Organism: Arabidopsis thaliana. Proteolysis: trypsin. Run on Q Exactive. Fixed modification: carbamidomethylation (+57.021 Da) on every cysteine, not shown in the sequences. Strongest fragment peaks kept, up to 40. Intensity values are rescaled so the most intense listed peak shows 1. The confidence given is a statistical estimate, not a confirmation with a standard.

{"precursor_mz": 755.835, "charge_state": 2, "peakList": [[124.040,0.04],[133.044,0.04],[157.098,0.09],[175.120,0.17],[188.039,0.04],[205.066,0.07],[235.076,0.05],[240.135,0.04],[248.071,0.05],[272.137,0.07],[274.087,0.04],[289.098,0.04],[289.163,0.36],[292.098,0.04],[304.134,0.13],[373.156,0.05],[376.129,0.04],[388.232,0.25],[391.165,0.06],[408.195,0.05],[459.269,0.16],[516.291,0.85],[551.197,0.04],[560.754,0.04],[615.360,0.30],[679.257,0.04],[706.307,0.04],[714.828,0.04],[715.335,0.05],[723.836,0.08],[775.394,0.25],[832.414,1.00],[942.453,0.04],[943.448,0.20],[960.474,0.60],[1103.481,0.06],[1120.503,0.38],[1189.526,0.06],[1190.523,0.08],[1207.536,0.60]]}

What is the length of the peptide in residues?
The peptide has 14 residues.

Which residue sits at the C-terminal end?
Arginine (R)

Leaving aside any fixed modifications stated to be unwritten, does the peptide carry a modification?
Yes. Modification entry: oxidation on M3.

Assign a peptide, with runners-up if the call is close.
VGM[+15.9949]SCQGCVGAVNR
Match confidence: 99%

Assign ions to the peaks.
| m/z | ion |
|---|---|
| 133.044 | C(cam) immonium |
| 157.098 | b2 |
| 175.120 | y1 |
| 205.066 | GM[+15.9949] internal |
| 235.076 | M[+15.9949]S internal |
| 240.135 | b3-CH4SO |
| 248.071 | SC internal |
| 272.137 | y2-NH3 |
| 274.087 | GM[+15.9949]S-H2O internal |
| 289.098 | CQ internal |
| 289.163 | y2 |
| 292.098 | GM[+15.9949]S internal |
| 304.134 | b3 |
| 373.156 | b4-H2O |
| 376.129 | SCQ internal |
| 388.232 | y3 |
| 391.165 | b4 |
| 408.195 | y8-NH3++ |
| 459.269 | y4 |
| 516.291 | y5 |
| 551.197 | b5 |
| 560.754 | y10++ |
| 615.360 | y6 |
| 679.257 | b6 |
| 706.307 | y13++ |
| 723.836 | parent-CH4SO++ |
| 775.394 | y7 |
| 832.414 | y8 |
| 943.448 | y9-NH3 |
| 960.474 | y9 |
| 1103.481 | y10-NH3 |
| 1120.503 | y10 |
| 1189.526 | y11-H2O |
| 1190.523 | y11-H2O isotope |
| 1207.536 | y11 |

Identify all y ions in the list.
y1, y2, y3, y4, y5, y6, y7, y8, y9, y10, y11 and y13.

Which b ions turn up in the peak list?
b2, b3, b4, b5 and b6.

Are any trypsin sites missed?
No missed cleavages.